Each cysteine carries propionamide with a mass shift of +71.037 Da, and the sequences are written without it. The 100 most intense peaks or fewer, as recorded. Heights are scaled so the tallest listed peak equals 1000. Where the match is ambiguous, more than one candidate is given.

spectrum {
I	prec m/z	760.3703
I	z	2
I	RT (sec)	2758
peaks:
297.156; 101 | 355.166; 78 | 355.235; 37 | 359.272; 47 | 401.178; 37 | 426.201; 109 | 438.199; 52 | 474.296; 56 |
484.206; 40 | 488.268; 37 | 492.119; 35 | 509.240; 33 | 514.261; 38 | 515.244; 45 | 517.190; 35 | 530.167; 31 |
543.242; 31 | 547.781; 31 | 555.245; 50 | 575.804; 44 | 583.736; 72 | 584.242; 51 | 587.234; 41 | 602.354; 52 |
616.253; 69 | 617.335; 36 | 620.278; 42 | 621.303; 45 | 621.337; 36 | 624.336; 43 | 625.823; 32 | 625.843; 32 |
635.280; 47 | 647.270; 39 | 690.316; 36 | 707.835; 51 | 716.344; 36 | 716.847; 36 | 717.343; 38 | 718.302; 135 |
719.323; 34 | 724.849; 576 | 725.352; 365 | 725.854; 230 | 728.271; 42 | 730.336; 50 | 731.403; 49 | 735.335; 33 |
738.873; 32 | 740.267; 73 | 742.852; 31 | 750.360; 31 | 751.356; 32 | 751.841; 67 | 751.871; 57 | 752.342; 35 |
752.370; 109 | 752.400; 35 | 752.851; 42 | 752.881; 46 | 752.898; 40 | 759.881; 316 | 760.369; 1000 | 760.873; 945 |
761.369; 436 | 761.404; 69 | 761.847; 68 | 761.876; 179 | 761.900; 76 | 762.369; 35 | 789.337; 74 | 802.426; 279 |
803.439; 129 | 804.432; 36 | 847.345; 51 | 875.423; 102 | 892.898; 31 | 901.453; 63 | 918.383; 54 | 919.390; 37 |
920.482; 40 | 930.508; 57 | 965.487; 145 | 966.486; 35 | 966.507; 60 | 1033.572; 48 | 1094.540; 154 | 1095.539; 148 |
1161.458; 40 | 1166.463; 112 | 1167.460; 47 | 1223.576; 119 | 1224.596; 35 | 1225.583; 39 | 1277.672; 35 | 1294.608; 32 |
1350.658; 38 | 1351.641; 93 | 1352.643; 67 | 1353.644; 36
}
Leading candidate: APGAEEYAQ(deam)QDVLK
Confidence: 0.95
Other contenders: none in contention
Chemical formula: C66H102N16O25; Theoretical neutral mass: 1518.7202 Da; Precursor error: +3.8 ppm; Share of listed intensity explained: 64%; Cleavages seen: 11 of 13; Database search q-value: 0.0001; From protein: 2',3'-cyclic-nucleotide 3'-phosphodiesterase (CNP, P09543); Protein positions: 262-275; Taxon: Homo sapiens; Neutral mass: 1518.726 Da; Stretches of unproven order: V12-K14
Matched peaks: 297.156 (b4) | 359.272 (y3) | 426.201 (b5) | 474.296 (y4) | 484.206 (int. PGAEE) | 547.781 (y9++) | 555.245 (b6) | 602.354 (y5) | 647.270 (int. PGAEEY) | 716.344 (y13-NH3++) | 716.847 (y13-NH3++ isotope) | 717.343 (y13-NH3++ 2nd isotope) | 718.302 (b7) | 724.849 (y13++) | 725.352 (y13++ isotope) | 725.854 (y13++ 2nd isotope) | 731.403 (y6) | 751.356 (precursor-H2O++) | 751.841 (precursor-NH3++) | 752.342 (precursor-NH3++ isotope) | 760.369 (precursor++) | 760.873 (precursor++ isotope) | 761.369 (precursor++ 2nd isotope) | 761.876 (precursor++ 3rd isotope) | 789.337 (b8) | 802.426 (y7) | 918.383 (b9) | 919.390 (b9 isotope) | 965.487 (y8) | 966.486 (y8 isotope) | 1094.540 (y9) | 1095.539 (y9 isotope) | 1161.458 (b11) | 1223.576 (y10) | 1294.608 (y11) | 1351.641 (y12) | 1352.643 (y12 isotope) | 1353.644 (y12 2nd isotope)

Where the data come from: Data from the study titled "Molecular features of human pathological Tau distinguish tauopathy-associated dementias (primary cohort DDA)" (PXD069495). This one is from Homo sapiens. Peptides were produced with trypsin as the protease. Spectra were acquired on timsTOF Pro.